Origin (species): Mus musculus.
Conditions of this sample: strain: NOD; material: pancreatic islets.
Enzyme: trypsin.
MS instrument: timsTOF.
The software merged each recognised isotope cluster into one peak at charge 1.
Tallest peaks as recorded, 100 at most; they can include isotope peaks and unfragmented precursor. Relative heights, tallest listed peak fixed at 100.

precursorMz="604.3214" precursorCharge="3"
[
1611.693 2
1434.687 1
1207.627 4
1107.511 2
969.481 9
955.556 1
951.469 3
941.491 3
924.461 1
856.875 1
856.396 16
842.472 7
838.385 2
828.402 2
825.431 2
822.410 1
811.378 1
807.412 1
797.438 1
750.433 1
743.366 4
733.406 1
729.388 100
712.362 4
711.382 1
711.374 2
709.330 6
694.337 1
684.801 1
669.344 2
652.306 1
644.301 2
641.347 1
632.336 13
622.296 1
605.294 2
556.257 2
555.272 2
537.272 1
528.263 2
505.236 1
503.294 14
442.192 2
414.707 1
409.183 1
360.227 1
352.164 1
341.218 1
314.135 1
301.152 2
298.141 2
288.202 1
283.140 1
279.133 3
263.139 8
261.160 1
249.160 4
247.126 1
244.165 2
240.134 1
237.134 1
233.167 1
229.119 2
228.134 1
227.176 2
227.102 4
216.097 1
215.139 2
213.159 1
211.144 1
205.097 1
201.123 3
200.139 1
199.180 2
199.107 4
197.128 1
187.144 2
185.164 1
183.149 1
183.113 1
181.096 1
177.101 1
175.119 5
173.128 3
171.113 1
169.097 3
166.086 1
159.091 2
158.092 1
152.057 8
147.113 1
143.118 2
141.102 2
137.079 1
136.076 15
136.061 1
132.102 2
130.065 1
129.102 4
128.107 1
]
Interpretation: [+57.0215]-DKGFFGFLLPESQIR (prob. 50%) / DK[+57.0215]GFFGFLLPESQIR (prob. 10%) / D[+57.0215]KGFFGFLLPESQIR (prob. 5%) / something unlisted (prob. 35%)
Observed mass: 1809.942 Da
Ions assigned (top candidate): 158.092 is y1-NH3, 175.119 is y1, 177.101 is int. GF-CO, 183.149 is int. LP-CO, 199.107 is int. PE-CO, 199.180 is int. LL-CO, 205.097 is int. GF, 211.144 is int. LP, 216.097 is int. SQ, 227.102 is int. PE, 227.176 is int. LL, 233.167 is int. FL-CO, 261.160 is int. FL, 283.140 is b2-H2O, 288.202 is y2, 301.152 is b2, 314.135 is int. PES, 352.164 is int. GFF, 442.192 is int. PESQ, 503.294 is y4, 505.236 is b4, 632.336 is y5, 652.306 is b5, 709.330 is b6, 711.382 is y6-H2O, 712.362 is y6-NH3, 729.388 is y6, 828.402 is a7, 838.385 is b7-H2O, 842.472 is y7, 856.396 is b7, 941.491 is a8, 951.469 is b8-H2O, 955.556 is y8, 969.481 is b8